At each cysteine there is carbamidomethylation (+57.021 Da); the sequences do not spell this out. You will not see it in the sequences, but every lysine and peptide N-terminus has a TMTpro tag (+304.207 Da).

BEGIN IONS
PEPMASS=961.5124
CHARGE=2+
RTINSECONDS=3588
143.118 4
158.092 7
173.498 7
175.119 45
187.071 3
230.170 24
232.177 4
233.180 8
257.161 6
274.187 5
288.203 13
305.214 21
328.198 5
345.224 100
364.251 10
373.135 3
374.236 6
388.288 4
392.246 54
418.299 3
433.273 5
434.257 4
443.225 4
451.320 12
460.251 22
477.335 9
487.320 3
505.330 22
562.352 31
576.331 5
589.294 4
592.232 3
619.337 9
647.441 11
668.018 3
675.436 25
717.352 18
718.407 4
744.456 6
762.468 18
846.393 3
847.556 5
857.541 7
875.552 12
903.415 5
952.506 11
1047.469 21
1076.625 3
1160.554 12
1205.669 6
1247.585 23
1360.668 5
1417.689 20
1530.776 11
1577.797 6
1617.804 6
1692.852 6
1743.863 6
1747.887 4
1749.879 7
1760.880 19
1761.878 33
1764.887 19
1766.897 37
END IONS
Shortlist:
1. SLGLSLSGGEQEDAVR (confidence 99%)
Modifications: only the fixed ones
Formula: C74[13C]7H137N21[15N]2O30
Calculated monoisotopic mass: 1921.0077 Da
Matched intensity: 70%
Cleavages seen: 14 of 15
Stretches of unproven order: S7-G8
Annotation: y1 (175.119); y2 (274.187); y3 (345.224); y4 (460.251); y5 (589.294); y6 (717.352); y7 (846.393); y8 (903.415); y10 (1047.469); y11 (1160.554); y12 (1247.585); y13 (1360.668); y14 (1417.689); y15 (1530.776); b1 (392.246); b2 (505.330); b3 (562.352); b4 (675.436); b5 (762.468); b6 (875.552); b9 (1076.625); b10 (1205.669); b13 (1577.797); b15 (1747.887); y1-NH3 (158.092); y2-NH3 (257.161); y3-NH3 (328.198); y4-NH3 (443.225); b2-H2O (487.320); b5-H2O (744.456); b6-H2O (857.541); a1 (364.251); a2 (477.335); a4 (647.441); a6 (847.556); prec-H2O^2+ (952.506); int(GE) (187.071); int(QED) (373.135); whole tag (305.214)

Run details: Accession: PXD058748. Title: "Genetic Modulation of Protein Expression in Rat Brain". The analysed material came from Rattus norvegicus. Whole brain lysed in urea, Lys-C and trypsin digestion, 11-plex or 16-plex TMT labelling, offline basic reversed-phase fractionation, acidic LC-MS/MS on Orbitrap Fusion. Digestion enzyme: trypsin. Instrument: Orbitrap Fusion, HCD.